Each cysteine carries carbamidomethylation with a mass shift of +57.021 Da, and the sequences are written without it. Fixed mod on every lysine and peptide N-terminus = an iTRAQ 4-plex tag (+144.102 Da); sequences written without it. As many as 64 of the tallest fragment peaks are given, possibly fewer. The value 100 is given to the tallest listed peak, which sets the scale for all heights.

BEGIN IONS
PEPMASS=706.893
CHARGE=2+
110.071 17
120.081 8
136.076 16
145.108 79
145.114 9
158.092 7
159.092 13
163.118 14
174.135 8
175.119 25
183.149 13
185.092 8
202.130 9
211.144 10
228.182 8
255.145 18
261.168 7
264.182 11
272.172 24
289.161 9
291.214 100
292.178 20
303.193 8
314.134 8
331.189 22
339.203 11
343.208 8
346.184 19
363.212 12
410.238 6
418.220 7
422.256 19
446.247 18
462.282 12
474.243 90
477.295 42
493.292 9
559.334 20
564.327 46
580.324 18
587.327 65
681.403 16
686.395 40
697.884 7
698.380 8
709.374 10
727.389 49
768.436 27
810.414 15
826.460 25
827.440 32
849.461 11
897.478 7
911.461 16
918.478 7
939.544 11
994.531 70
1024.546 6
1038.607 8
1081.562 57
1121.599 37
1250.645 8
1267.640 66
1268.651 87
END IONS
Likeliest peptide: GSGQLVYSWK
Posterior probability: 0.99
Mods: only the fixed ones; Molecular formula: C60[13C]6H101N15[15N]2O17; Matched intensity: 47%; Bond coverage: 9 of 9; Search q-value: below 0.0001; Protein: Tapasin-related protein (Tapbpl, Q8VD31); Position in protein: 238-247; Protein's organism: Mus musculus; Observed mass: 1411.771 Da; Order not shown by the fragments: none
Peak identities:
ion	m/z
y1	291.214
y2	477.295
y3	564.327
y4	727.389
y5	826.460
y6	939.544
b1	202.130
b2	289.161
b3	346.184
b4	474.243
b5	587.327
b6	686.395
b7	849.461
y4-H2O	709.374
b8-H2O	918.478
a1	174.135
a2	261.168
a4	446.247
a5	559.334
p-H2O^2	697.884
p-NH3^2	698.380
Y immonium	136.076
W immonium	159.092
whole tag	145.108

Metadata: Species: Mus musculus. Sample conditions: material: sperm; itraq mix: Cmtm4 knockout and wild type. Enzymatic digestion was performed using trypsin. Instrument: Q Exactive.